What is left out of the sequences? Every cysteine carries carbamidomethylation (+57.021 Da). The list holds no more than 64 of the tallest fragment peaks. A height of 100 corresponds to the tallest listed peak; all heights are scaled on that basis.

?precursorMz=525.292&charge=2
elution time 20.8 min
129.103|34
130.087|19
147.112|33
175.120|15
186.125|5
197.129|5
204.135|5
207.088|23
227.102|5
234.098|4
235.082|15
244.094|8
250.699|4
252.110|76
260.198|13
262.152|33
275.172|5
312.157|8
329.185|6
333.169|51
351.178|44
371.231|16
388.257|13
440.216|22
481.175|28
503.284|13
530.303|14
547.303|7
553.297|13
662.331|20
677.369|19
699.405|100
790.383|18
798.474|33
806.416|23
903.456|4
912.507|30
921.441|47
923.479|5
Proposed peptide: HNVPVDQLK
Confidence: 99%
Competing matches: nothing close
Mods: none | Chemical formula: C46H76N14O14 | Matched intensity: 72% | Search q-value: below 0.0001 | Observed mass: 1048.569 Da | Residues the ladder does not order: P4-V5
Fragment assignments:
mz,ion
699.405,y6
252.110,b2
333.169,b3-H2O
351.178,b3
129.103,y1-H2O
798.474,y7
147.112,y1
912.507,y8
440.216,internal PVDQ
662.331,b6
130.087,y1-NH3
790.383,b7
371.231,y3-NH3
235.082,b2-NH3
388.257,y3
553.297,internal PVDQL
260.198,y2
503.284,y4
312.157,internal PVD
244.094,internal DQ
547.303,b5
197.129,internal VP
903.456,b8
234.098,b2-H2O

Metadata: The sample material stems from Brucella abortus. Proteins were proteolysed with trypsin. Measurements were performed with Q Exactive as the instrument.